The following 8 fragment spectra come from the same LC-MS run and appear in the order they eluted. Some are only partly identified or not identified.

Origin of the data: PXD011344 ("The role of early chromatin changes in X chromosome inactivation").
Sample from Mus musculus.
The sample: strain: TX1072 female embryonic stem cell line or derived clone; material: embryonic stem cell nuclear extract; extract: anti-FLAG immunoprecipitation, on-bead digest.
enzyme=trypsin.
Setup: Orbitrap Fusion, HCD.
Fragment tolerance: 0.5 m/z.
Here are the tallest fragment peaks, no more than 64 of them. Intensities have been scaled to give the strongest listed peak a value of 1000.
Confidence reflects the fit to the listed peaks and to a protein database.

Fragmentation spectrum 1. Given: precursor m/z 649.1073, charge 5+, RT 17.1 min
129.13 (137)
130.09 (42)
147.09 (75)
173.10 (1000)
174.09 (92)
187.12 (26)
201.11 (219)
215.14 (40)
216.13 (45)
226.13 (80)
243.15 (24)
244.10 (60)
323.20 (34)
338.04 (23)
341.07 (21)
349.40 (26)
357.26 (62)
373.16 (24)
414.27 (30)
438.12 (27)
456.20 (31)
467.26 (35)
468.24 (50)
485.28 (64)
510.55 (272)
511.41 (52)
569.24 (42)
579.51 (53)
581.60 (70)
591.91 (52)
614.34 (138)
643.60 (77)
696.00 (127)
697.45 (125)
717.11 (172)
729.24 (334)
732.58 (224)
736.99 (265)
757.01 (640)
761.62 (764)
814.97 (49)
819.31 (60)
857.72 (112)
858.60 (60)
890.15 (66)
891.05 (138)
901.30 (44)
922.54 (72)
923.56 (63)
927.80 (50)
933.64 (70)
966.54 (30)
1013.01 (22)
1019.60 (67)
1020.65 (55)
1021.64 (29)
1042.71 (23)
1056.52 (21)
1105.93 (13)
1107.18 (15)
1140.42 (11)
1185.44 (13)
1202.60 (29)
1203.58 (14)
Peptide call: SLENETLNKEEDCHS(ph)PTSKPPKPDQPLK
Assignment confidence: 55%
Other contenders: SLENETLNKEEDCHSPTS(ph)KPPKPDQPLK (30%); SLENETLNKEEDCHSPT(ph)SKPPKPDQPLK (5%)
Precursor neutral mass: 3240.500 Da
Peak annotations (best match):
129.13 (137) y1-H2O
130.09 (42) ?
147.09 (75) y1
173.10 (1000) a2
174.09 (92) ?
187.12 (26) ?
201.11 (219) b2
215.14 (40) ?
216.13 (45) ?
226.13 (80) ?
243.15 (24) ?
244.10 (60) ?
323.20 (34) ?
338.04 (23) ?
341.07 (21) ?
349.40 (26) ?
357.26 (62) y3
373.16 (24) ?
414.27 (30) ?
438.12 (27) ?
456.20 (31) ?
467.26 (35) y4-H2O
468.24 (50) y4-NH3
485.28 (64) y4
510.55 (272) y9++
511.41 (52) ?
569.24 (42) ?
579.51 (53) ?
581.60 (70) ?
591.91 (52) ?
614.34 (138) y16+++
643.60 (77) ?
696.00 (127) ?
697.45 (125) y6
717.11 (172) y13++
729.24 (334) ?
732.58 (224) ?
736.99 (265) ?
757.01 (640) ?
761.62 (764) ?
814.97 (49) ?
819.31 (60) ?
857.72 (112) y23-H3PO4+++
858.60 (60) ?
890.15 (66) ?
891.05 (138) ?
901.30 (44) ?
922.54 (72) y8
923.56 (63) ?
927.80 (50) ?
933.64 (70) ?
966.54 (30) ?
1013.01 (22) ?
1019.60 (67) y9
1020.65 (55) y9 13C
1021.64 (29) ?
1042.71 (23) y18++
1056.52 (21) ?
1105.93 (13) ?
1107.18 (15) ?
1140.42 (11) ?
1185.44 (13) ?
1202.60 (29) ?
1203.58 (14) ?

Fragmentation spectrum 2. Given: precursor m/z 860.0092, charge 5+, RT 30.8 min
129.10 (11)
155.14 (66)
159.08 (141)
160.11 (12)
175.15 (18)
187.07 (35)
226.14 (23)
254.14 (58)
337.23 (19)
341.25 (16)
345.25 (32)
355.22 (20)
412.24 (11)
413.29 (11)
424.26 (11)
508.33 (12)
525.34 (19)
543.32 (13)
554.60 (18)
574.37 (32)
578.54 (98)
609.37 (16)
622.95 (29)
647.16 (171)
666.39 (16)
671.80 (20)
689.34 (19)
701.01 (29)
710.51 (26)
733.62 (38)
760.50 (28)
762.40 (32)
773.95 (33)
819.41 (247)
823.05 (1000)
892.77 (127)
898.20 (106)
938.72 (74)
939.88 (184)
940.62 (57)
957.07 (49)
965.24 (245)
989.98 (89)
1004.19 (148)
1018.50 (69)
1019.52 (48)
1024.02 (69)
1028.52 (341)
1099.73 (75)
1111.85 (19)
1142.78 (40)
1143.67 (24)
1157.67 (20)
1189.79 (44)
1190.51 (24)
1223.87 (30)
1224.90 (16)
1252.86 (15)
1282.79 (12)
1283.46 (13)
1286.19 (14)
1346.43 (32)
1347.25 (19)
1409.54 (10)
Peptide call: SVPGVTSTPHSKDHSSPFYSPSHNGLLADHHESLDNDVAR with an M+1 precursor
Assignment confidence: 45%
Other contenders: SVPGVTSTPHSKDHSSPFYSPSHN(deam)GLLADHHESLDNDVAR (30%)
Precursor neutral mass: 4295.010 Da (M+1 peak)
Peak annotations (best match):
129.10 (11) ?
155.14 (66) ?
159.08 (141) a2
160.11 (12) ?
175.15 (18) ?
187.07 (35) b2
226.14 (23) ?
254.14 (58) ?
337.23 (19) ?
341.25 (16) ?
345.25 (32) y3
355.22 (20) ?
412.24 (11) ?
413.29 (11) ?
424.26 (11) ?
508.33 (12) ?
525.34 (19) ?
543.32 (13) ?
554.60 (18) ?
574.37 (32) y5
578.54 (98) y10++
609.37 (16) ?
622.95 (29) ?
647.16 (171) y11++ or b13++
666.39 (16) ?
671.80 (20) ?
689.34 (19) ?
701.01 (29) ?
710.51 (26) ?
733.62 (38) ?
760.50 (28) ?
762.40 (32) ?
773.95 (33) ?
819.41 (247) ?
823.05 (1000) ?
892.77 (127) ?
898.20 (106) y24+++
938.72 (74) y17++
939.88 (184) b27+++
940.62 (57) ?
957.07 (49) ?
965.24 (245) ?
989.98 (89) ?
1004.19 (148) ?
1018.50 (69) y9
1019.52 (48) y9 13C
1024.02 (69) ?
1028.52 (341) ?
1099.73 (75) ?
1111.85 (19) ?
1142.78 (40) y21++
1143.67 (24) ?
1157.67 (20) ?
1189.79 (44) y32+++
1190.51 (24) ?
1223.87 (30) ?
1224.90 (16) ?
1252.86 (15) ?
1282.79 (12) ?
1283.46 (13) ?
1286.19 (14) ?
1346.43 (32) y24++
1347.25 (19) ?
1409.54 (10) ?

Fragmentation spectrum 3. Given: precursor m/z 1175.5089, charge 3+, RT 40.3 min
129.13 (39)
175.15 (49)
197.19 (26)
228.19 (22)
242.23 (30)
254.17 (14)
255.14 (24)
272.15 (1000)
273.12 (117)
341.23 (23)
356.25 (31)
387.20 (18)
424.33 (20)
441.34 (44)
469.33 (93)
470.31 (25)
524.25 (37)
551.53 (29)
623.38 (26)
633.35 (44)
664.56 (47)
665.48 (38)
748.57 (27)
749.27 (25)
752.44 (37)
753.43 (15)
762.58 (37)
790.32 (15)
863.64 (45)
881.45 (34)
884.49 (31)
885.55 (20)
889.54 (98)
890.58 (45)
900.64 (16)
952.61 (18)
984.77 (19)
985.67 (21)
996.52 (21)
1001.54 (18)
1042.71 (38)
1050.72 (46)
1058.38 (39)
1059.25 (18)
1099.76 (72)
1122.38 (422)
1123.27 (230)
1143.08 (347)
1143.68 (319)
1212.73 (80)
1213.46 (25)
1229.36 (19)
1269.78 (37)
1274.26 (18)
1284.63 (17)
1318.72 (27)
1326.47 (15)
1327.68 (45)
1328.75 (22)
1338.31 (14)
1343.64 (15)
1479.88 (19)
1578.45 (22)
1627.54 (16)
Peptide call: KVQIPVSHPDPEPVSDNEDDS(ph)YDEEVHDPR
Assignment confidence: 70%
Other contenders: KVQIPVSHPDPEPVSDNEDDSY(ph)DEEVHDPR (25%)
Precursor neutral mass: 3523.505 Da
Peak annotations (best match):
129.13 (39) ?
175.15 (49) y1
197.19 (26) ?
228.19 (22) b2
242.23 (30) ?
254.17 (14) ?
255.14 (24) y2-NH3
272.15 (1000) y2
273.12 (117) ?
341.23 (23) ?
356.25 (31) b3
387.20 (18) y3
424.33 (20) ?
441.34 (44) ?
469.33 (93) b4
470.31 (25) b4 13C
524.25 (37) y4
551.53 (29) b10++
623.38 (26) y5
633.35 (44) ?
664.56 (47) b12++
665.48 (38) b6
748.57 (27) ?
749.27 (25) ?
752.44 (37) ?
753.43 (15) ?
762.58 (37) b14++
790.32 (15) ?
863.64 (45) b16++
881.45 (34) y7
884.49 (31) ?
885.55 (20) ?
889.54 (98) b8
890.58 (45) b8 13C
900.64 (16) ?
952.61 (18) ?
984.77 (19) ?
985.67 (21) ?
996.52 (21) y8
1001.54 (18) ?
1042.71 (38) b19++
1050.72 (46) ?
1058.38 (39) ?
1059.25 (18) ?
1099.76 (72) ?
1122.38 (422) ?
1123.27 (230) ?
1143.08 (347) precursor-H3PO4+++
1143.68 (319) ?
1212.73 (80) y20++
1213.46 (25) ?
1229.36 (19) ?
1269.78 (37) ?
1274.26 (18) ?
1284.63 (17) ?
1318.72 (27) y22++
1326.47 (15) y10
1327.68 (45) b12
1328.75 (22) b12 13C
1338.31 (14) ?
1343.64 (15) y11-H3PO4
1479.88 (19) ?
1578.45 (22) b28-H3PO4++
1627.54 (16) ?

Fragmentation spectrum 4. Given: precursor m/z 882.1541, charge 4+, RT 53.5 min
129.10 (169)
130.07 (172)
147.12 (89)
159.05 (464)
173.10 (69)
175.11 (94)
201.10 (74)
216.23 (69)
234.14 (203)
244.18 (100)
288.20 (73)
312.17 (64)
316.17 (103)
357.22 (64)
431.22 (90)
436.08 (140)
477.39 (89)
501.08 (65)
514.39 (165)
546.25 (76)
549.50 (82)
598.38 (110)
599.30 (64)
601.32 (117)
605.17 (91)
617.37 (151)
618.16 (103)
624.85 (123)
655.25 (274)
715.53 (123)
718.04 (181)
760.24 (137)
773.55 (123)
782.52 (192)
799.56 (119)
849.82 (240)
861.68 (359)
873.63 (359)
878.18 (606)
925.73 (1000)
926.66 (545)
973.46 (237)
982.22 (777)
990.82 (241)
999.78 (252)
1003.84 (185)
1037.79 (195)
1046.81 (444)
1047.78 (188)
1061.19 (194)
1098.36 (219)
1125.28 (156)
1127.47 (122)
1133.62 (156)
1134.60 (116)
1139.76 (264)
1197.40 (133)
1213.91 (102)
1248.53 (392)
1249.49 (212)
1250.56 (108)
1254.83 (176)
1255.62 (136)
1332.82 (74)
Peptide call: RLSEN(deam)NCSLDDWEIGAGHLSSSAFNSEKNESK
Assignment confidence: 75%
Other contenders: RLSENN(deam)CSLDDWEIGAGHLSSSAFNSEKNESK (20%)
Precursor neutral mass: 3524.587 Da
Peak annotations (best match):
129.10 (169) a1 or y1-H2O
130.07 (172) y1-NH3
147.12 (89) y1
159.05 (464) imm W
173.10 (69) y3-H2O++
175.11 (94) ?
201.10 (74) ?
216.23 (69) y2-H2O
234.14 (203) y2
244.18 (100) ?
288.20 (73) ?
312.17 (64) ?
316.17 (103) ?
357.22 (64) b3
431.22 (90) ?
436.08 (140) ?
477.39 (89) y4
501.08 (65) ?
514.39 (165) ?
546.25 (76) ?
549.50 (82) ?
598.38 (110) y17+++
599.30 (64) ?
601.32 (117) b5
605.17 (91) y5
617.37 (151) y18+++
618.16 (103) ?
624.85 (123) b11++
655.25 (274) y19+++
715.53 (123) b6
718.04 (181) b12++
760.24 (137) y21+++
773.55 (123) ?
782.52 (192) b13++
799.56 (119) ?
849.82 (240) ?
861.68 (359) y16++
873.63 (359) ?
878.18 (606) ?
925.73 (1000) y18++
926.66 (545) ?
973.46 (237) ?
982.22 (777) y19++
990.82 (241) ?
999.78 (252) b18++
1003.84 (185) ?
1037.79 (195) ?
1046.81 (444) y20++
1047.78 (188) ?
1061.19 (194) ?
1098.36 (219) b30+++
1125.28 (156) ?
1127.47 (122) b31+++
1133.62 (156) b10
1134.60 (116) b10 13C
1139.76 (264) y21++
1197.40 (133) y22++
1213.91 (102) ?
1248.53 (392) b11
1249.49 (212) b11 13C
1250.56 (108) ?
1254.83 (176) y23++
1255.62 (136) ?
1332.82 (74) ?

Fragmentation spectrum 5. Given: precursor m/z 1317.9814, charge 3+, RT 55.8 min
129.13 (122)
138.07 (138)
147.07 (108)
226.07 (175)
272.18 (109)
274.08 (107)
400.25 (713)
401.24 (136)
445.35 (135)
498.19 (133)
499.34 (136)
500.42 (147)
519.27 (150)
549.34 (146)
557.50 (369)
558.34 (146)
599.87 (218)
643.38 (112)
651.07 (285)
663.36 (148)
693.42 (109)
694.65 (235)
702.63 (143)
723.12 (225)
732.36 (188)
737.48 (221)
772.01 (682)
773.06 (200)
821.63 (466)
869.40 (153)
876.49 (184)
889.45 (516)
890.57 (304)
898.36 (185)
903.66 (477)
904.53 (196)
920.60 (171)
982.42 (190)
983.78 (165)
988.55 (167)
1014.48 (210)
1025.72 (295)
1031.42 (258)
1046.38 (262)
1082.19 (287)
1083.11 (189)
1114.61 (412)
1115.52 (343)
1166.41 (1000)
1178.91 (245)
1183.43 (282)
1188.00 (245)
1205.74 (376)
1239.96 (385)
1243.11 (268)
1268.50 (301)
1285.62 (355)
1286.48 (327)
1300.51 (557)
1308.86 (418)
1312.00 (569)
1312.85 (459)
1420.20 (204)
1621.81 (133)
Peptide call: LLYEIQNRDEQAFPALSSSSVSQSPSQNSNACVPRK with an M+1 precursor
Assignment confidence: 40%
Other contenders: LLYEIQN(deam)RDEQAFPALSSSSVSQSPSQNSNACVPRK (20%); LLYEIQ(deam)NRDEQAFPALSSSSVSQSPSQNSNACVPRK (15%); LLYEIQNR(cit)DEQAFPALSSSSVSQSPSQNSNACVPRK (5%)
Precursor neutral mass: 3950.922 Da (M+1 peak)
Peak annotations (best match):
129.13 (122) y1-H2O
138.07 (138) ?
147.07 (108) y1
226.07 (175) ?
272.18 (109) ?
274.08 (107) ?
400.25 (713) y3
401.24 (136) y3 13C
445.35 (135) ?
498.19 (133) ?
499.34 (136) y4
500.42 (147) ?
519.27 (150) b4
549.34 (146) ?
557.50 (369) ?
558.34 (146) ?
599.87 (218) ?
643.38 (112) ?
651.07 (285) y12++
663.36 (148) ?
693.42 (109) ?
694.65 (235) y13++
702.63 (143) ?
723.12 (225) ?
732.36 (188) a6
737.48 (221) b12++
772.01 (682) ?
773.06 (200) ?
821.63 (466) ?
869.40 (153) ?
876.49 (184) ?
889.45 (516) ?
890.57 (304) ?
898.36 (185) ?
903.66 (477) ?
904.53 (196) ?
920.60 (171) ?
982.42 (190) y19++
983.78 (165) ?
988.55 (167) y9
1014.48 (210) ?
1025.72 (295) y20++
1031.42 (258) ?
1046.38 (262) ?
1082.19 (287) y21++ or b19++
1083.11 (189) ?
1114.61 (412) ?
1115.52 (343) ?
1166.41 (1000) y23++
1178.91 (245) ?
1183.43 (282) ?
1188.00 (245) y33+++
1205.74 (376) ?
1239.96 (385) y24++
1243.11 (268) ?
1268.50 (301) ?
1285.62 (355) ?
1286.48 (327) ?
1300.51 (557) y12
1308.86 (418) ?
1312.00 (569) precursor-H2O+++
1312.85 (459) ?
1420.20 (204) ?
1621.81 (133) ?

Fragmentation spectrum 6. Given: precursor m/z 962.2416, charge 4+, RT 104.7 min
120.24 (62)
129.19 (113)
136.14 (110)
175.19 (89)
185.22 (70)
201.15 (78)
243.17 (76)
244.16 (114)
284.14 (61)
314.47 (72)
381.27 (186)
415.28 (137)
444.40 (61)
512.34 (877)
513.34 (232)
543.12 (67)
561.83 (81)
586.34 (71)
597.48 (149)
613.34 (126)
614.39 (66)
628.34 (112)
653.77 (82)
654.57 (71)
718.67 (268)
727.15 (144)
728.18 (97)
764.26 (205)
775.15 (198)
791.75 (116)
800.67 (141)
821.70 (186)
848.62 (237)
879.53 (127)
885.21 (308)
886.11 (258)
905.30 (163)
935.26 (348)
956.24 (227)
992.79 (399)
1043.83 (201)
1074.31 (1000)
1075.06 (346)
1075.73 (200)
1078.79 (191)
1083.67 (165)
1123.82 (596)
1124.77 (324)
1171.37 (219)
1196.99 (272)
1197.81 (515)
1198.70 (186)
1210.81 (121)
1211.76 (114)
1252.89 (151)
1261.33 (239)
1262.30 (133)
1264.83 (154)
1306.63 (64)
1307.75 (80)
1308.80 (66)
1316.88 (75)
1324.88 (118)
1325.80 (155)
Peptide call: KLNGPNQLMSLQQFVYDVQDQLN(deam)PLASEDDLRR
Assignment confidence: 40%
Other contenders: KLNGPNQLMSLQQFVYDVQDQLNPLASEDDLRR with an M+1 precursor (30%); KLNGPNQLMSLQQFVYDVQDQ(deam)LNPLASEDDLRR (5%); KLN(deam)GPNQLMSLQQFVYDVQDQLNPLASEDDLRR (5%)
Precursor neutral mass: 3844.937 Da
Peak annotations (best match):
120.24 (62) ?
129.19 (113) ?
136.14 (110) imm Y
175.19 (89) y1
185.22 (70) ?
201.15 (78) ?
243.17 (76) ?
244.16 (114) ?
284.14 (61) ?
314.47 (72) ?
381.27 (186) ?
415.28 (137) ?
444.40 (61) ?
512.34 (877) ?
513.34 (232) ?
543.12 (67) ?
561.83 (81) ?
586.34 (71) y10++
597.48 (149) ?
613.34 (126) ?
614.39 (66) ?
628.34 (112) ?
653.77 (82) ?
654.57 (71) ?
718.67 (268) ?
727.15 (144) ?
728.18 (97) ?
764.26 (205) y13++
775.15 (198) ?
791.75 (116) ?
800.67 (141) ?
821.70 (186) y14++
848.62 (237) ?
879.53 (127) ?
885.21 (308) ?
886.11 (258) ?
905.30 (163) ?
935.26 (348) y16++
956.24 (227) ?
992.79 (399) y17++
1043.83 (201) ?
1074.31 (1000) y9 or y18++
1075.06 (346) ?
1075.73 (200) ?
1078.79 (191) ?
1083.67 (165) ?
1123.82 (596) y19++
1124.77 (324) ?
1171.37 (219) y10
1196.99 (272) ?
1197.81 (515) y20++
1198.70 (186) ?
1210.81 (121) ?
1211.76 (114) ?
1252.89 (151) ?
1261.33 (239) y21++
1262.30 (133) ?
1264.83 (154) ?
1306.63 (64) b12-H2O
1307.75 (80) ?
1308.80 (66) ?
1316.88 (75) ?
1324.88 (118) ?
1325.80 (155) y22++

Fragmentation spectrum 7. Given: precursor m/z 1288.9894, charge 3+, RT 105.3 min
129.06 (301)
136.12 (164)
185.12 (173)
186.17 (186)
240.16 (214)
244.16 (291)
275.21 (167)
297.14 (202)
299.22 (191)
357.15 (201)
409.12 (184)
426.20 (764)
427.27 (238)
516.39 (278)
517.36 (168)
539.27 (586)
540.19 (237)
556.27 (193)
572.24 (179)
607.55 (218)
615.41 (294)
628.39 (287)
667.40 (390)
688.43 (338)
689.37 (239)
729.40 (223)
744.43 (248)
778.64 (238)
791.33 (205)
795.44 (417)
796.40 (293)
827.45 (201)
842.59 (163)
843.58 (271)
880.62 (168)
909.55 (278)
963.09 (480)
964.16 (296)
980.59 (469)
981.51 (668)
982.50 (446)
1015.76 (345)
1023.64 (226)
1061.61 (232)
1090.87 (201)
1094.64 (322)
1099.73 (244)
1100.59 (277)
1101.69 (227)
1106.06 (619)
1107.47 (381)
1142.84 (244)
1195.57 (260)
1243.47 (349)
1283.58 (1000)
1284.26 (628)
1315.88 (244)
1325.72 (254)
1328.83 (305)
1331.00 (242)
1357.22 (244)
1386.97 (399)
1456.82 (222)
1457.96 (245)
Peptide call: EANELQQWIT(-h2o)EKEAALTNEEVGADLEQVEVLQKK
Assignment confidence: 25%
Other contenders: E(-h2o)ANELQQWITEKEAALTNEEVGADLEQVEVLQKK (20%); EANE(-h2o)LQQWITEKEAALTNEEVGADLEQVEVLQKK (20%); EANELQQWITEKE(-h2o)AALTNEEVGADLEQVEVLQKK (10%)
Precursor neutral mass: 3863.946 Da
Peak annotations (best match):
129.06 (301) y1-H2O
136.12 (164) ?
185.12 (173) ?
186.17 (186) ?
240.16 (214) ?
244.16 (291) ?
275.21 (167) y2
297.14 (202) b3-H2O
299.22 (191) ?
357.15 (201) ?
409.12 (184) ?
426.20 (764) b4-H2O
427.27 (238) b4-H2O 13C
516.39 (278) y4
517.36 (168) ?
539.27 (586) b5-H2O
540.19 (237) b5-H2O 13C
556.27 (193) ?
572.24 (179) ?
607.55 (218) y10++
615.41 (294) y5
628.39 (287) ?
667.40 (390) b6-H2O
688.43 (338) ?
689.37 (239) ?
729.40 (223) ?
744.43 (248) y6
778.64 (238) y14++
791.33 (205) b13++
795.44 (417) b7-H2O
796.40 (293) ?
827.45 (201) ?
842.59 (163) ?
843.58 (271) y7
880.62 (168) ?
909.55 (278) ?
963.09 (480) ?
964.16 (296) ?
980.59 (469) ?
981.51 (668) b8-H2O
982.50 (446) b8-H2O 13C
1015.76 (345) ?
1023.64 (226) ?
1061.61 (232) ?
1090.87 (201) b19++
1094.64 (322) ?
1099.73 (244) ?
1100.59 (277) y9
1101.69 (227) y9 13C
1106.06 (619) ?
1107.47 (381) y20++
1142.84 (244) y21++
1195.57 (260) b10
1243.47 (349) ?
1283.58 (1000) ?
1284.26 (628) ?
1315.88 (244) ?
1325.72 (254) ?
1328.83 (305) y11
1331.00 (242) ?
1357.22 (244) ?
1386.97 (399) ?
1456.82 (222) y13
1457.96 (245) y13 13C

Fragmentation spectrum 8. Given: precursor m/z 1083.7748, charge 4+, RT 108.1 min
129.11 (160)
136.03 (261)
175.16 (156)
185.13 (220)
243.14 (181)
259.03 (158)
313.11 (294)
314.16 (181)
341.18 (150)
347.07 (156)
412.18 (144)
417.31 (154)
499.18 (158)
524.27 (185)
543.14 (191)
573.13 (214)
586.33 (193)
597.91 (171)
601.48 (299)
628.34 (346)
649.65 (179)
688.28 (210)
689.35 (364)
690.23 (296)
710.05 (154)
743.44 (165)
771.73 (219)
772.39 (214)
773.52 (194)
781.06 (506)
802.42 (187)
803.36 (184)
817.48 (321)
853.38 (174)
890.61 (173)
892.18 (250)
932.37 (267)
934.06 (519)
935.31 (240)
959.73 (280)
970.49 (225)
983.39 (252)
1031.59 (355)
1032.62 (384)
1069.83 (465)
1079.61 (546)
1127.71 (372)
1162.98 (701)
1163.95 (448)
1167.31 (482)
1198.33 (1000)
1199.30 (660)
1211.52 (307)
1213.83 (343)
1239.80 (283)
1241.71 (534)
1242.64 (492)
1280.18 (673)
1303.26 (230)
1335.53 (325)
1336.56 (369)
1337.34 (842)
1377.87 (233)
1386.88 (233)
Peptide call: QALVEFEDVLGACNAVNYAADNQIYIAGHPAFVNYSTSQ(deam)K
Assignment confidence: 35%
Other contenders: QALVEFEDVLGACNAVNYAADNQIYIAGHPAFVN(deam)YSTSQK (15%); QALVEFEDVLGACNAVNYAADN(deam)QIYIAGHPAFVNYSTSQK (10%); QALVEFEDVLGACNAVNYAADNQIYIAGHPAFVNYSTSQK with an M+1 precursor (10%)
Precursor neutral mass: 4331.070 Da
Peak annotations (best match):
129.11 (160) y1-H2O
136.03 (261) imm Y
175.16 (156) ?
185.13 (220) ?
243.14 (181) ?
259.03 (158) ?
313.11 (294) b3
314.16 (181) ?
341.18 (150) ?
347.07 (156) ?
412.18 (144) b4
417.31 (154) ?
499.18 (158) ?
524.27 (185) b5-NH3
543.14 (191) ?
573.13 (214) ?
586.33 (193) ?
597.91 (171) ?
601.48 (299) b11++
628.34 (346) ?
649.65 (179) ?
688.28 (210) b6
689.35 (364) ?
690.23 (296) ?
710.05 (154) ?
743.44 (165) ?
771.73 (219) ?
772.39 (214) ?
773.52 (194) ?
781.06 (506) ?
802.42 (187) ?
803.36 (184) ?
817.48 (321) b7
853.38 (174) ?
890.61 (173) ?
892.18 (250) ?
932.37 (267) b8
934.06 (519) ?
935.31 (240) ?
959.73 (280) ?
970.49 (225) ?
983.39 (252) ?
1031.59 (355) b9
1032.62 (384) ?
1069.83 (465) ?
1079.61 (546) precursor-H2O++++
1127.71 (372) y20++
1162.98 (701) y21++
1163.95 (448) ?
1167.31 (482) ?
1198.33 (1000) y22++
1199.30 (660) ?
1211.52 (307) ?
1213.83 (343) ?
1239.80 (283) ?
1241.71 (534) ?
1242.64 (492) ?
1280.18 (673) y23++
1303.26 (230) ?
1335.53 (325) ?
1336.56 (369) ?
1337.34 (842) y24++
1377.87 (233) y25-H2O++
1386.88 (233) y25++